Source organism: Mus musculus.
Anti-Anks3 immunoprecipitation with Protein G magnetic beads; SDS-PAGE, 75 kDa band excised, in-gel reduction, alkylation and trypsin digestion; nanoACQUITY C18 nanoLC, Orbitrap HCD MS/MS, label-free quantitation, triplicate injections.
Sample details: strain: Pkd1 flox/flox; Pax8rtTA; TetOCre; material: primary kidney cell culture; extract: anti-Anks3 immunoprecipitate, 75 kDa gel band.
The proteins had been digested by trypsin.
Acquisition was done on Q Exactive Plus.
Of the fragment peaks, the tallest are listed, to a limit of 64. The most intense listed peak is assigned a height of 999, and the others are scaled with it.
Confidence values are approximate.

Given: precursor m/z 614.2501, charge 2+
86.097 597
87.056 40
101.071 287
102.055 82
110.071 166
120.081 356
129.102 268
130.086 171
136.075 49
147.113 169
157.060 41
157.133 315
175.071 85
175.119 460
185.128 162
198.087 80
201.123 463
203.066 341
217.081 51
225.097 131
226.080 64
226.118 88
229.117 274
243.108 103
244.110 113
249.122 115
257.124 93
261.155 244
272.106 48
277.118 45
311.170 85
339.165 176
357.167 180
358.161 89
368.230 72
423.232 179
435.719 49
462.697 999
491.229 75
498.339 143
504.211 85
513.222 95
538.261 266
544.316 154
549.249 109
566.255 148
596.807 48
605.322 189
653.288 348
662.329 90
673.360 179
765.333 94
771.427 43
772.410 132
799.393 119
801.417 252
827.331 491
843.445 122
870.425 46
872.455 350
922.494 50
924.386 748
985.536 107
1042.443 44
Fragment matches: 175.119 y1 +R; 423.232 y3 +FT; 538.261 y4 +D; 653.288 y5 +D; 827.331 y6 +C(pam); 924.386 y7 +P; 462.697 y7++; 513.222 y8++ +T; 203.066 b2 +SD; 504.211 y8-H2O++; 175.071 a2; 120.081 imm(F)
Match: SDTPC(pam)DDFTR (90%)
Mods: propionamide on C5 | Monoisotopic mass: 1226.4874 Da | Precursor mass error: -1.4 ppm | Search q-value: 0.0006 | Neutral mass: 1226.486 Da | Residues the ladder does not order: S1-D2, F8-T9